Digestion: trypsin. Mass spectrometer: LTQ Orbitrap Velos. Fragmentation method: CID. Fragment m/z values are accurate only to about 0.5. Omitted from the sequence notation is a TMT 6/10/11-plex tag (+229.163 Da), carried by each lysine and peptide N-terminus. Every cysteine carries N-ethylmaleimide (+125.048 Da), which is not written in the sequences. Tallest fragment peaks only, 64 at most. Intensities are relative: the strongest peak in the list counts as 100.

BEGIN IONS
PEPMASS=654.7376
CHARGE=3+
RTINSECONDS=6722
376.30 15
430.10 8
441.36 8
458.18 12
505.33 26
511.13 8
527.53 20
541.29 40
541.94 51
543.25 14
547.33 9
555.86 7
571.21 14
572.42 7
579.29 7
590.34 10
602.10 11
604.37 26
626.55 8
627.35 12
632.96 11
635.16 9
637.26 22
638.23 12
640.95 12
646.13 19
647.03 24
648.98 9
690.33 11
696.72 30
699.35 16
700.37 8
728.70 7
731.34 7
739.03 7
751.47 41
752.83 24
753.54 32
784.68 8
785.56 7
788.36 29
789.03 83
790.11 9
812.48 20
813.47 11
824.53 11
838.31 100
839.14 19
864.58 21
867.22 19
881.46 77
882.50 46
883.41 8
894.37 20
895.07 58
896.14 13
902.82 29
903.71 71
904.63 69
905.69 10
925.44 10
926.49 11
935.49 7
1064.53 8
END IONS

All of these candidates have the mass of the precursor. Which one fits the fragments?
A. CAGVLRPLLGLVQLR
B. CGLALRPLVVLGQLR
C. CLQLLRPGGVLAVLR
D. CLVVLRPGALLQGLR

C
The counts of b and y ions that match are 5 for A, 8 for B, 16 for C and 10 for D.

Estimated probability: 0.99
Peak identities: 784.68 is y_8; 881.46 is y_9; 699.35 is b_3; 812.48 is b_4; 925.44 is b_5; 541.29 is b_6^2+; 590.34 is b_7^2+; 647.03 is b_9^2+; 788.36 is b_12^2+; 838.31 is b_13^2+; 1064.53 is b_6-17; 543.25 is a_2; 441.36 is y_9^2+ or y_4-17; 458.18 is b_1 or y_4; 571.21 is b_2 or y_5; 696.72 is y_13^2+ or b_10^2+; 752.83 is b_11^2+ or y_14^2+; 648.98 is precursor-18^3+; 700.37 is b_3 M+1; 813.47 is b_4 M+1; 882.50 is y_9 M+1